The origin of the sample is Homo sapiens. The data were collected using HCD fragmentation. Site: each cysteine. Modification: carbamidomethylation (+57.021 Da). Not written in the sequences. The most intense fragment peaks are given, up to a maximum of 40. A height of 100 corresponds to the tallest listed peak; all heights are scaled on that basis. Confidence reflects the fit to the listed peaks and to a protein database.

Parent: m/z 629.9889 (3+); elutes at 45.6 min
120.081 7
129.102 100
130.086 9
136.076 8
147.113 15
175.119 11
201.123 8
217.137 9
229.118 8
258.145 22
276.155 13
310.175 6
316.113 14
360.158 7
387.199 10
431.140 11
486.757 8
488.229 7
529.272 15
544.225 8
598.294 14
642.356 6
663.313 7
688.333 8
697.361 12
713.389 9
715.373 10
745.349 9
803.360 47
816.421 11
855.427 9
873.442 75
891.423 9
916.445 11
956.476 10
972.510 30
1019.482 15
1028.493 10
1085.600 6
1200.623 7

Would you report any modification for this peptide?
No modification to report.

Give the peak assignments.
129.102 y1-H2O | 130.086 y1-NH3 | 147.113 y1 | 201.123 internal LD-CO | 229.118 internal LD | 258.145 y2-H2O | 276.155 y2 | 316.113 internal DAE | 360.158 internal MLD | 431.140 internal DAED | 486.757 y9++ | 688.333 b6 | 697.361 y6-H2O | 715.373 y6 | 803.360 b7 | 816.421 y7 | 855.427 y8-H2O | 873.442 y8 | 916.445 b8 | 972.510 y9 | 1085.600 y10 | 1200.623 y11

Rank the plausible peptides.
1. KMLDAEDIVGTARPDEK (99%)

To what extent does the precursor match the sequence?
The expected m/z is 629.9875, making the error +2.2 ppm.

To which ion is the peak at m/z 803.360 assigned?
The ion observed at m/z 803.360 is b7. It represents the first 7 residues (KMLDAED), charge 1+.

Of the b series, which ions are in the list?
b6, b7 and b8.